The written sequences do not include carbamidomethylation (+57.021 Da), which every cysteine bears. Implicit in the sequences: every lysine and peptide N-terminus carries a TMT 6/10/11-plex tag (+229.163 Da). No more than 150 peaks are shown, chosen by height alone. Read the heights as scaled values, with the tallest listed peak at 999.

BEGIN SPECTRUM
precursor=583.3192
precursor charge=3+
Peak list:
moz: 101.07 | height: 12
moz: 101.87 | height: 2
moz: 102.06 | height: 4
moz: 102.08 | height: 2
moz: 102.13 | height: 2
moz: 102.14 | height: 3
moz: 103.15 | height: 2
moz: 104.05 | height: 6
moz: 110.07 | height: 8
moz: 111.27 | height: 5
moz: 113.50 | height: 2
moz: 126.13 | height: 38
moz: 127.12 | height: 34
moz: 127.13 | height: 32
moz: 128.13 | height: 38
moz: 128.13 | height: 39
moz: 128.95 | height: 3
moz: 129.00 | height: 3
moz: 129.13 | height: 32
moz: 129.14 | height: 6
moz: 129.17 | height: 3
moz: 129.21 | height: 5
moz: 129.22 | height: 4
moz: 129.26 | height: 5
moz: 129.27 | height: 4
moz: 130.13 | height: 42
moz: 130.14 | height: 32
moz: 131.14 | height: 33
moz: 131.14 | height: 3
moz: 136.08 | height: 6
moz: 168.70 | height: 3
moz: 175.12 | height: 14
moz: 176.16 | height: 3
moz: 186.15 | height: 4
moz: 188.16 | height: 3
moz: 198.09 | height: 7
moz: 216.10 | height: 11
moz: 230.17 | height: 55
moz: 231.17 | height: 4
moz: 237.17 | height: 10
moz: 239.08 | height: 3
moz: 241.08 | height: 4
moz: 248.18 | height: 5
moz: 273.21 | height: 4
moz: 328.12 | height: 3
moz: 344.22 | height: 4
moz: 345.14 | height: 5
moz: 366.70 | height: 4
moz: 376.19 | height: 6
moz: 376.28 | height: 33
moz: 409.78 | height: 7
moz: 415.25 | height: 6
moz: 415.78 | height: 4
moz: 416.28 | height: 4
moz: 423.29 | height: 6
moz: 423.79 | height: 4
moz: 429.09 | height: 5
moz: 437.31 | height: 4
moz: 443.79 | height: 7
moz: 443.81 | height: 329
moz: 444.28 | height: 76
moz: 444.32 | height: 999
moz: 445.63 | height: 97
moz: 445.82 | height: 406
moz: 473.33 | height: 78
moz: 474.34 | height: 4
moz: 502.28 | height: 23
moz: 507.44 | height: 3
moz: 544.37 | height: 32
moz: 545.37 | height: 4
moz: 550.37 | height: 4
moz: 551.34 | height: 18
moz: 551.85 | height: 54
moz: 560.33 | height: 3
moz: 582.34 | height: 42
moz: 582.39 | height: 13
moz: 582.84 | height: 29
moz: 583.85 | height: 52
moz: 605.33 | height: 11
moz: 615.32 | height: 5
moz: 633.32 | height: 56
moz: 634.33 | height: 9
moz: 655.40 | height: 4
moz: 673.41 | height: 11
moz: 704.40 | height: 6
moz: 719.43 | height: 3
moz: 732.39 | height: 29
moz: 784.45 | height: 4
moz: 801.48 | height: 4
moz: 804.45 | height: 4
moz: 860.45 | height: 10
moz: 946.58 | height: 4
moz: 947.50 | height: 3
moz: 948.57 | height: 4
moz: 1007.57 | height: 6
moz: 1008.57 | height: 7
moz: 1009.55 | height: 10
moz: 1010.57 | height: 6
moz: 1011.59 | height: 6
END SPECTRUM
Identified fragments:
101.07  Imm-Q
102.06  Imm-E
102.08  Imm-Q M+1
104.05  Imm-M
126.13  tag reporter
127.12  tag reporter
127.13  tag reporter
128.13  tag reporter
128.13  tag reporter
129.13  tag reporter
129.14  tag reporter
130.13  tag reporter
130.14  tag reporter
131.14  tag reporter
131.14  tag reporter
230.17  tag ion
231.17  tag ion M+1
237.17  y2²⁺
344.22  b1
376.28  y1
415.25  b2
473.33  y2
474.34  y2 M+1
502.28  b3
544.37  y3
545.37  y3 M+1
605.33  a4
615.32  b4-H2O
633.32  b4
634.33  b4 M+1
655.40  y4-H2O
673.41  y4
732.39  b5
860.45  b6
Leading candidate: NASMVQSQEAPK
Confidence: 90%
Modifications: only the fixed ones; Molecular formula: C68[13C]8H128N18[15N]2O24S; Error: +1.0 ppm; Share of listed intensity explained: 24%; From protein: Ribosome-binding protein 1 (Rrbp1, F1M853); Residues: 661-672; Organism: Rattus norvegicus; Order taken from the database: S7-Q8

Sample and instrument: The sample originates from Rattus norvegicus. Sample conditions: strain: INS-1E; material: cell lysate; medium: Krebs-Ringer bicarbonate HEPES buffer; multiplexed conditions: high glucose 16.7 mM and low glucose 2.5 mM at 5, 30 and 60 min. Enzyme: trypsin. Recorded on LTQ Orbitrap Elite.